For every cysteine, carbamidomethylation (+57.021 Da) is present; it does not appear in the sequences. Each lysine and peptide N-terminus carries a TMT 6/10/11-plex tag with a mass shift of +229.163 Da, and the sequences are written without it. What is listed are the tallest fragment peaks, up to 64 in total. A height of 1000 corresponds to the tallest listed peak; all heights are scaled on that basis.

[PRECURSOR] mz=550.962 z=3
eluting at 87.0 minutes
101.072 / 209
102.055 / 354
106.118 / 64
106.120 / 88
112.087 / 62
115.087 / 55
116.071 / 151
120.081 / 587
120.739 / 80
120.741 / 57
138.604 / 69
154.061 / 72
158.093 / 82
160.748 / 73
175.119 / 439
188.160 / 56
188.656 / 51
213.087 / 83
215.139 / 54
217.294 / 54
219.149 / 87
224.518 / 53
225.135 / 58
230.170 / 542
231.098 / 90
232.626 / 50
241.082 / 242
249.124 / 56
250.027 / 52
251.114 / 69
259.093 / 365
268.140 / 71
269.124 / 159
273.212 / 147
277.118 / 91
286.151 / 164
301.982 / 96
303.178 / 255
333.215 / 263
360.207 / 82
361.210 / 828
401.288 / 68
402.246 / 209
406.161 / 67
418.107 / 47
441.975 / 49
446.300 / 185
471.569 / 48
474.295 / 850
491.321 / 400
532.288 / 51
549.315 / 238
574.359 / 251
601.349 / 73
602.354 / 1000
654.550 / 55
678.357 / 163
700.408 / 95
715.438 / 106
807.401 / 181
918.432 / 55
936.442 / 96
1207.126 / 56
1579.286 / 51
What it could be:
1. MLQIEEEFVQR - very high
Modified residues: only the fixed ones | Chemical formula: C70[13C]4H120N17[15N]O22S | Calculated monoisotopic mass: 1649.8650 Da | Explained intensity: 74% | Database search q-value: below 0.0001 | Organism: Drosophila melanogaster | Observed mass: 1649.864 Da
Annotation: 101.072: immonium Q; 102.055: immonium E; 112.087: immonium R-NH3; 120.081: immonium F; 158.093: y1-NH3; 175.119: y1; 230.170: whole tag; 231.098: int EE-CO; 241.082: int EE-H2O; 249.124: int EF-CO; 259.093: int EE; 277.118: int EF; 286.151: y2-NH3; 303.178: y2; 333.215: a1; 361.210: b1; 402.246: y3; 406.161: int EEF; 446.300: a2; 474.295: b2; 532.288: y4-NH3; 549.315: y4; 574.359: a3; 602.354: b3; 678.357: y5; 715.438: b4; 807.401: y6; 918.432: y7-H2O; 936.442: y7

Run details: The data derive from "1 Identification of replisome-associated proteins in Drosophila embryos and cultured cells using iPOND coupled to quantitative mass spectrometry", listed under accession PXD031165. This sample is of Drosophila melanogaster origin. Sample details: material: whole embryos; time: 3-5 h after egg laying (post-MZT); extract: iPOND streptavidin pull-down of EdU-labelled nascent chromatin; multiplexed conditions: EdU pulse and thymidine chase replicates. The digestion used trypsin. Acquired with HCD fragmentation.